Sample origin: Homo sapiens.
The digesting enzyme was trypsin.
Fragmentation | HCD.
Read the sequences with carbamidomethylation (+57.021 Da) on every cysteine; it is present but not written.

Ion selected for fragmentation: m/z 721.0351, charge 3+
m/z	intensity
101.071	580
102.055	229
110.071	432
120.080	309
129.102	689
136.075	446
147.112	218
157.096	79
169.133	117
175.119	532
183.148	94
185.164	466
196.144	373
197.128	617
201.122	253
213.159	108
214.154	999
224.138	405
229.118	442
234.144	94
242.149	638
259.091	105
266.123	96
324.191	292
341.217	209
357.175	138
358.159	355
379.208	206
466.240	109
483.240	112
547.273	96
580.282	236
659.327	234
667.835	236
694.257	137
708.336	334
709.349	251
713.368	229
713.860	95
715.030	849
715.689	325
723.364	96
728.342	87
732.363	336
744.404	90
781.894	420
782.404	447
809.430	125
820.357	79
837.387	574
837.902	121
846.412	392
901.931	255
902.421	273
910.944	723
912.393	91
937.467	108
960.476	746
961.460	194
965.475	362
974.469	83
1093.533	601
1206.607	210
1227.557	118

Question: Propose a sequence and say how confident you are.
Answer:
1. QLVEQ(+0.98)VEQIQKEQNYQR - very strong, 99%

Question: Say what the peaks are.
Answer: a1 (101.071), imm E (102.055), imm Y (136.075), y1 (175.119), internal LV-CO (185.164), internal VE-CO (201.122), internal LV (213.159), a2 (214.154), b2-H2O (224.138), internal VE (229.118), b2 (242.149), internal EQ(+0.98) (259.091), b3-NH3 (324.191), b3 (341.217), internal VEQ (357.175), internal VEQ(+0.98) (358.159), y3 (466.240), y7^2+ (483.240), y8^2+ (547.273), y4 (580.282), y10-NH3^2+ (659.327), y10^2+ (667.835), y5 (708.336), precursor-H2O^3+ (715.030), y11-H2O^2+ (723.364), y11^2+ (732.363), y12^2+ (781.894), b13-H2O^2+ (782.404), y6-NH3 (820.357), y6 (837.387), y13-NH3^2+ (837.902), y13^2+ (846.412), y14-H2O^2+ (901.931), y14-NH3^2+ (902.421), y14^2+ (910.944), b8-H2O (937.467), y15^2+ (960.476), y7 (965.475), y8 (1093.533), y9 (1206.607)

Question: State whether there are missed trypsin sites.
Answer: 1; cleavage was missed after K11.

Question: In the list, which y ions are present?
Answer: y1, y3, y4, y5, y6, y7, y8, y9, y10, y11, y12, y13, y14 and y15.

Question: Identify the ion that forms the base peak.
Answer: That's a2 at m/z 214.154, in other words the first 2 residues (QL), charge 1+, minus CO.